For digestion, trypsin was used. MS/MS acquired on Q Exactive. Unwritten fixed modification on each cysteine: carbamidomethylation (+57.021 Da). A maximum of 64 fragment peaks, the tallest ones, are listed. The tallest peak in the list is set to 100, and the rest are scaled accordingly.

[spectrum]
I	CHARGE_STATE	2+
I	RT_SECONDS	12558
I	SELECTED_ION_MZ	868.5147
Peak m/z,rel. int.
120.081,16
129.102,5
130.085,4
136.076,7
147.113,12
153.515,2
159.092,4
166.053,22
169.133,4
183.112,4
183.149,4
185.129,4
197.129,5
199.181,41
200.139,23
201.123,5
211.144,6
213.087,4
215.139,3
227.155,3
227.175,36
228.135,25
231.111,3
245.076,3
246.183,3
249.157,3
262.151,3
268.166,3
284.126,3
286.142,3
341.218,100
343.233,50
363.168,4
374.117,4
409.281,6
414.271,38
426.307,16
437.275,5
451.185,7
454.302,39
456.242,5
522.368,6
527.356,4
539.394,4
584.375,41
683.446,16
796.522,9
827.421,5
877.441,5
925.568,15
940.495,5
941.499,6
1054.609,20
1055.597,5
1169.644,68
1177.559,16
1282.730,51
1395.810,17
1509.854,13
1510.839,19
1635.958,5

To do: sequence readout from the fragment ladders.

Neutral precursor mass: 1735.015 Da, from m/z 868.5147 at charge 2+.

y ions, from the C-terminus, starting at water plus a proton (19.018):
y1 147.113: +128.095 = K
y2 246.183: +99.070 = V
y3 343.233: +97.050 = P
y4 414.271: +71.038 = A
y5 527.356: +113.085 = L/I
y6 584.375: +57.019 = G
y7 683.446: +99.071 = V
y8 796.522: +113.076 = L/I
y9 925.568: +129.046 = E
y10 1054.609: +129.041 = E
y11 1169.644: +115.035 = D
y12 1282.730: +113.086 = L/I
y13 1395.810: +113.080 = L/I
y14 1509.854: +114.044 = N
Taking the last y ion from MH+ leaves 226.17 = a mass that would fit L/I + L/I

b ladder from the N-terminus, baseline proton = 1.007:
b2 227.175: +226.168 = a mass that would fit L/I + L/I
b3 341.218: +114.043 = N
b4 454.302: +113.084 = L/I
b(n) 940.495: +486.193 = residues left unassigned

The steps fix [226.168]NLLDEELVGLAPVK, where a mass stands for residues that they leave open. I and L are not distinguished.

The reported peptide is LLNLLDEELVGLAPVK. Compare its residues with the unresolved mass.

LL accounts for the 226.168 gap (calc. 226.168).
Whole peptide: calculated 1735.013 Da, measured 1735.015.

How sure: 99%
Peaks accounted for: y1-H2O = 129.10 | y1-NH3 = 130.09 | y1 = 147.11 | internal PV-CO = 169.13 | internal LA = 185.13 | internal PV = 197.13 | a2 = 199.18 | internal LN-CO = 200.14 | b2 = 227.18 | internal LN = 228.14 | internal DE = 245.08 | y2 = 246.18 | internal APV = 268.17 | b3 = 341.22 | y3 = 343.23 | internal DEE = 374.12 | y4 = 414.27 | a4 = 426.31 | b4-NH3 = 437.28 | b4 = 454.30 | internal NLLD = 456.24 | y5 = 527.36 | y6 = 584.38 | y7 = 683.45 | y8 = 796.52 | y9 = 925.57 | b8 = 940.50 | b8 M+1 = 941.50 | y10 = 1054.61 | y11 = 1169.64 | y12 = 1282.73 | y13 = 1395.81 | y14 = 1509.85